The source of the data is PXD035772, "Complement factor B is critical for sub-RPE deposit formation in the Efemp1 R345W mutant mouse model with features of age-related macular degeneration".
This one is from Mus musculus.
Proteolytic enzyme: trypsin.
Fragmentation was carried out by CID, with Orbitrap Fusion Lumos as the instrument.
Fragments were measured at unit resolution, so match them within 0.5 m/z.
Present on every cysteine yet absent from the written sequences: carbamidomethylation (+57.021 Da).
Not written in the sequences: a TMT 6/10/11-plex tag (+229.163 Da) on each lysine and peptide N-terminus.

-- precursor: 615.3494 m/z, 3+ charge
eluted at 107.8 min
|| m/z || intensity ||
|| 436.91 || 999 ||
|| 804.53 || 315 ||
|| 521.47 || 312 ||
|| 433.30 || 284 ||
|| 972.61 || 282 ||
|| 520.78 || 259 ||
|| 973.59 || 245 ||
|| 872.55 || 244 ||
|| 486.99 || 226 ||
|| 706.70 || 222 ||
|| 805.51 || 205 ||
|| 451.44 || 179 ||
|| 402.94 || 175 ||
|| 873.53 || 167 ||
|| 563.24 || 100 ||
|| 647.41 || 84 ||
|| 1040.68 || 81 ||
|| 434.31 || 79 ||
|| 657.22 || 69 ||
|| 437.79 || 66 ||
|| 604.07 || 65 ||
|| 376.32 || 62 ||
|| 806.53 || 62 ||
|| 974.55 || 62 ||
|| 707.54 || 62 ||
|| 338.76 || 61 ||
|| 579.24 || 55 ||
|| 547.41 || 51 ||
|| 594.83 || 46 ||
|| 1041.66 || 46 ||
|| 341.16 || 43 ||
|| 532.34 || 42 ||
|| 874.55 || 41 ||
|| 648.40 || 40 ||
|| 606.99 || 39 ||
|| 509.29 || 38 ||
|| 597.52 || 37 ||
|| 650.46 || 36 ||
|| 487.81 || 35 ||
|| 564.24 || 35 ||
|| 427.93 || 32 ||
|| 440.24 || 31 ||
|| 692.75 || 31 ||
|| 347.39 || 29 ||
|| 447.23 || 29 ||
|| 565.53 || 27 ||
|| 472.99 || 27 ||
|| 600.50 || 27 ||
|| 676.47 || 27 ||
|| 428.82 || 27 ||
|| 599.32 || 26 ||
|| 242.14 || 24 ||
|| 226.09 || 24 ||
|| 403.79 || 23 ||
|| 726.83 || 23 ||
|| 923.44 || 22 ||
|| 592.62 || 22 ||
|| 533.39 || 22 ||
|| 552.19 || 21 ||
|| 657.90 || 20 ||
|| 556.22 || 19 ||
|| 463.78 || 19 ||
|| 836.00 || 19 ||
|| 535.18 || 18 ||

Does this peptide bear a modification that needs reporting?
Yes: oxidation on M3.

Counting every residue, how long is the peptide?
The peptide has 13 residues.

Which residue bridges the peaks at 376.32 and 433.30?
The interval measures 56.98 and matches glycine (G), residue mass 57.02.

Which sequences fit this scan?
  SVM(+15.99)LQPAPQDVGK (near certain, 99%)

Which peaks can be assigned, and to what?
m/z 376.32: y1
m/z 402.94: b5²⁺
m/z 433.30: y2
m/z 434.31: y2 iso1
m/z 436.91: y6²⁺
m/z 451.44: b6²⁺
m/z 486.99: b7²⁺
m/z 520.78: y8²⁺
m/z 532.34: y3
m/z 563.24: b3
m/z 564.24: b3 iso1
m/z 599.32: b9²⁺
m/z 647.41: y4
m/z 648.40: y4 iso1
m/z 676.47: b4
m/z 706.70: b11²⁺
m/z 804.53: b5
m/z 805.51: b5 iso1
m/z 872.55: y6
m/z 873.53: y6 iso1
m/z 972.61: b7
m/z 1040.68: y8
m/z 1041.66: y8 iso1

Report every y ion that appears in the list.
y1, y2, y3, y4, y6 and y8.

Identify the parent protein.
S-arrestin (Sag, P20443), residues 130 to 142.